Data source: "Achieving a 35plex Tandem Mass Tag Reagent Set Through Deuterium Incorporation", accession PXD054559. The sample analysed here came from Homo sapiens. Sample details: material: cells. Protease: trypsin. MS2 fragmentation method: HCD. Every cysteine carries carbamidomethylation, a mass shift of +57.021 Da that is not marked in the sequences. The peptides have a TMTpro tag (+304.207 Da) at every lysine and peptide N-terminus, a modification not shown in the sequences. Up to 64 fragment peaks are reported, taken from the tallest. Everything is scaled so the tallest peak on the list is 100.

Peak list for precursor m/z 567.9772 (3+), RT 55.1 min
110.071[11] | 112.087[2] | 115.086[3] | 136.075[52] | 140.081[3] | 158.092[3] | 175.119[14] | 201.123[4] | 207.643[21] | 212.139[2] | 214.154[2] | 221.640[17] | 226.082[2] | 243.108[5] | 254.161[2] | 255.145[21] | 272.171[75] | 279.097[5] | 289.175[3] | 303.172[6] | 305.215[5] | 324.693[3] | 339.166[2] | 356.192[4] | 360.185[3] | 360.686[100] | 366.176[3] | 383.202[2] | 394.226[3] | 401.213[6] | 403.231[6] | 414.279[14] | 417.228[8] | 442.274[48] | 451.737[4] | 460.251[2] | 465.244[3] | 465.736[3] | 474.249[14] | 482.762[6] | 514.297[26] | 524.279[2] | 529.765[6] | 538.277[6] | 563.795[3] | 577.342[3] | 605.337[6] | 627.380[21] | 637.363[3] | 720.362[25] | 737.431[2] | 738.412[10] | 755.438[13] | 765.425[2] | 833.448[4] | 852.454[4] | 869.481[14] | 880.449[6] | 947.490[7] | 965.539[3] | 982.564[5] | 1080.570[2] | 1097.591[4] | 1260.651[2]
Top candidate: HYDLNQLLEPR
Confidence: high, 99%
PTMs: only the fixed ones; Calculated monoisotopic mass: 1700.9171 Da; Bond coverage: 10 of 10; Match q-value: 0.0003; Protein: Nuclear pore complex protein Nup98-Nup96 (NUP98, P52948); Observed mass: 1700.910 Da
Ions assigned:
imm(H): 110.071
imm(R-17): 112.087
imm(Y): 136.075
y1-17: 158.092
y1: 175.119
b1^2: 221.640
internal NQ: 243.108
y2-18: 254.161
y2-17: 255.145
y2: 272.171
internal YD: 279.097
b2^2: 303.172
tag ion: 305.215
internal LNQ: 356.192
b3^2: 360.686
y3-18: 383.202
y3: 401.213
a1: 414.279
b4^2: 417.228
b1: 442.274
b5-18^2: 465.244
b5-17^2: 465.736
b5^2: 474.249
y4: 514.297
b6-17^2: 529.765
b6^2: 538.277
a2: 577.342
b2: 605.337
y5: 627.380
b3: 720.362
y6-18: 737.431
y6-17: 738.412
y6: 755.438
b4: 833.448
y7-17: 852.454
y7: 869.481
b5: 947.490
y8-17: 965.539
y8: 982.564
y9-17: 1080.570
y9: 1097.591
y10: 1260.651